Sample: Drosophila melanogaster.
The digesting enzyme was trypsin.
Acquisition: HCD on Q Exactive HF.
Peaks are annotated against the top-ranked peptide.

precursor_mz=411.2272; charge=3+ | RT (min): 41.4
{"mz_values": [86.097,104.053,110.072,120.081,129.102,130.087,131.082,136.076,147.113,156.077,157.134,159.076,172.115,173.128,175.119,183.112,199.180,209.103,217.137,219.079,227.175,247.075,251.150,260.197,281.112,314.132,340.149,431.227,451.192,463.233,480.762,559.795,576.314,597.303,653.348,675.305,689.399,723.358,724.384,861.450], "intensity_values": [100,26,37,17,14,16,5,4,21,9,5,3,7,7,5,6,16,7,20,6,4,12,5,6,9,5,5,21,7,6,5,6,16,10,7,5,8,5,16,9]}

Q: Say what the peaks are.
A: y1 at 147.11; y2 at 260.20; y5 at 653.35; y6 at 724.38; y7 at 861.45; y7^2 at 431.23; y8^2 at 480.76; y10^2 at 559.80; y1-H2O at 129.10; y1-NH3 at 130.09; b2-H2O at 183.11; a2 at 173.13; internal SA-CO at 131.08; internal SA at 159.08; internal HA at 209.10; immonium L/I at 86.10; immonium H at 110.07; immonium Y at 136.08

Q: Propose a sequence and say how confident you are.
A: {"LSAVHAYETLK": "99%"}

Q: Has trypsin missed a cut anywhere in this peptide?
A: Zero missed sites.

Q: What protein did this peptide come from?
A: leucine--tRNA ligase (LeuRS, Q8MRF8), residues 440 to 450; number of other genes with the same peptide: 1.